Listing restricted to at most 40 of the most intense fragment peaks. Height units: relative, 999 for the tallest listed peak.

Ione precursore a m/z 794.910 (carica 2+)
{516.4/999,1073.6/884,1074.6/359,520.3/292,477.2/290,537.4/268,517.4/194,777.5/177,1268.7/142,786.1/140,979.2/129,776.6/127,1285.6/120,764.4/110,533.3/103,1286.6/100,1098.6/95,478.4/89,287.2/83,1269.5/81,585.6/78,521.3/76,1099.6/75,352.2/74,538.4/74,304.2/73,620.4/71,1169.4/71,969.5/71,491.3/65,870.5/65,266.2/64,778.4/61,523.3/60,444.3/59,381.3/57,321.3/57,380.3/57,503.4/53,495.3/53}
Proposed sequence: FRPDPAWVEAVSSK
Certainty: 0.99
PTMs: none
Matched intensity: 64%
Bonds covered: 6 of 13
From protein: Eukaryotic initiation factor 4F subunit p130 (TIF4632, P39936)
Protein positions: 437-450
Organism: Saccharomyces cerevisiae
Order taken from the database: F1-R2, P3-D4, P5-W7, A10-V11, S12-K14
Assignments: 287.2 b2-NH3 | 321.3 y3 | 444.3 y8-H2O^2 | 491.3 y5 | 516.4 b4 | 517.4 b4 M+1 | 537.4 y10^2 | 620.4 y6 | 786.1 precursor-H2O^2 | 870.5 b7 | 969.5 b8 | 1073.6 y10 | 1074.6 y10 M+1 | 1098.6 b9 | 1099.6 b9 M+1 | 1268.7 b11 | 1269.5 b11 M+1 | 1285.6 y12 | 1286.6 y12 M+1

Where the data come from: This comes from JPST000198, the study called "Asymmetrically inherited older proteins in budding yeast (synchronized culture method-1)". Sample: Saccharomyces cerevisiae. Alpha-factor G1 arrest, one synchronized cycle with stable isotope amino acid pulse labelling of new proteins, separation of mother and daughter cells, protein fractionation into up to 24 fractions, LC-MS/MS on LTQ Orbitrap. Conditions of this sample: material: daughter cells; treatment: alpha-factor synchronization; time: one cell cycle after G1 release; fraction: fraction 10. For digestion, trypsin was used. The experiment used LTQ Orbitrap as its mass spectrometer. Fragment tolerance: 0.5 m/z.